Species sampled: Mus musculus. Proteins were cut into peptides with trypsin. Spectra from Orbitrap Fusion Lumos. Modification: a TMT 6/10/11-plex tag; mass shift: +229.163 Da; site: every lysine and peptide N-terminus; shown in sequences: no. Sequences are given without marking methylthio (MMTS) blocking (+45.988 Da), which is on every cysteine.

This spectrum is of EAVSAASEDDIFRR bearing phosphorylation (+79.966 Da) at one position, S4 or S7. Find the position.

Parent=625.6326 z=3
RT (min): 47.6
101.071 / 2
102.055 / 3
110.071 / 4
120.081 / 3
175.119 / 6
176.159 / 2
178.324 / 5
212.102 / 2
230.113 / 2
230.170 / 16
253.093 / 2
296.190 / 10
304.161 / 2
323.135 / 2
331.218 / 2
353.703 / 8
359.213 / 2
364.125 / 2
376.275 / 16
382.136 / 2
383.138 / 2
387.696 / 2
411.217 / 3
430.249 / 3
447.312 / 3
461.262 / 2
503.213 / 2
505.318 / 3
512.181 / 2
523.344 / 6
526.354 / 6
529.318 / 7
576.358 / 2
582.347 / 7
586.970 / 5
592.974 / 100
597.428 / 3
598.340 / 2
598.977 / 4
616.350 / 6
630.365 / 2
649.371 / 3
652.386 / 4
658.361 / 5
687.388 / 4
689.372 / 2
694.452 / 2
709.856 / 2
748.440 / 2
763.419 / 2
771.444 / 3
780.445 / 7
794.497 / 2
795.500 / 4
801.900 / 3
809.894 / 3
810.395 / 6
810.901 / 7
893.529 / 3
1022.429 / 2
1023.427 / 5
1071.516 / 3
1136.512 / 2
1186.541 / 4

site: S7 | peptide: EAVSAAS(+79.97)EDDIFRR. Checked against b4 at 616.350 and b5 at 687.388: S7 fits, no fit for S4.

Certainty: very high, 99%
Assignments:
y1	175.119
y2	331.218
y4(2+)	296.190
y5(2+)	353.703
y6(2+)	411.217
b1	359.213
b2	430.249
b3	529.318
b4	616.350
b5	687.388
y3-NH3	461.262
y5-NH3	689.372
y13-H3PO4(2+)	709.856
b4-H2O	598.340
b9-H3PO4	1071.516
b10-H3PO4	1186.541
b13-H3PO4(2+)	801.900
precursor-H3PO4(3+)	592.974
int(SAA-H2O)	212.102
int(SAA)	230.113
immonium E	102.055
immonium F	120.081
whole tag	230.170